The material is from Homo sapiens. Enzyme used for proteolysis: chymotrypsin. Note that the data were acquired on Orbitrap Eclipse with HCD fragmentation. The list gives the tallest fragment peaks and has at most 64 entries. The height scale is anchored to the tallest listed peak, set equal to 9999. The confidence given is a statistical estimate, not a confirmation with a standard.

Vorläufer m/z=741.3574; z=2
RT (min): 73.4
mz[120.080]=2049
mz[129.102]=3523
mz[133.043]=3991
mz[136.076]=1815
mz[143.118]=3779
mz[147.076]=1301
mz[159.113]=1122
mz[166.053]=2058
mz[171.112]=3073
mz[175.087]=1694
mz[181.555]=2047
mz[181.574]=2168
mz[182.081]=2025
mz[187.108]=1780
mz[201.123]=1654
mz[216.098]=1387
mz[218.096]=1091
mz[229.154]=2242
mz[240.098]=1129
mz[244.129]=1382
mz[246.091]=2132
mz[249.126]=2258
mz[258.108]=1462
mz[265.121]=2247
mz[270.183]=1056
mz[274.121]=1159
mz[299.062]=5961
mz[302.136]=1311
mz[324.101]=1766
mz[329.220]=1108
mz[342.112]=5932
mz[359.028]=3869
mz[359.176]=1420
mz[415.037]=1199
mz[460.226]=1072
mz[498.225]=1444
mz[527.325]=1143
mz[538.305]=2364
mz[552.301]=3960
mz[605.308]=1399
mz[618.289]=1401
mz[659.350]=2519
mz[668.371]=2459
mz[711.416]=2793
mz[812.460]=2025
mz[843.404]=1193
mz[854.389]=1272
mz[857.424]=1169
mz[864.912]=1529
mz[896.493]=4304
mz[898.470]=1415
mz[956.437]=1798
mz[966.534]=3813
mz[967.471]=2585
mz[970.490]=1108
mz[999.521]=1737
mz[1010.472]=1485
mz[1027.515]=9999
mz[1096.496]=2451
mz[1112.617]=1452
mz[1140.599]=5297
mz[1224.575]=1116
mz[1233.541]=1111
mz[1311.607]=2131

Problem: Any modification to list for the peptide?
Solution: Modified: yes (carbamidomethylation on C11).

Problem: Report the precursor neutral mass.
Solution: 1480.700 Da; that is (m/z − 1.00728) times 2.

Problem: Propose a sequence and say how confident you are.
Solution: GLSQEIRNEIC(cam)Y, very strong, 99%

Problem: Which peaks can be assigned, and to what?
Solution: 133.043 -> immonium C(cam), 136.076 -> immonium Y, 143.118 -> a2, 171.112 -> b2, 182.081 -> y1, 324.101 -> y2-18, 342.112 -> y2, 498.225 -> b5-17, 854.389 -> y6, 898.470 -> b8, 967.471 -> y7, 999.521 -> a9, 1010.472 -> b9-17, 1027.515 -> b9, 1096.496 -> y8, 1140.599 -> b10, 1224.575 -> y9, 1311.607 -> y10

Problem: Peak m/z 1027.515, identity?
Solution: You are looking at b9 at m/z 1027.515, which corresponds to the first 9 residues (GLSQEIRNE), charge 1+.

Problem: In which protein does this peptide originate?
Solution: Atypical kinase COQ8A, mitochondrial (COQ8A, Q8NI60), residues 458 to 469.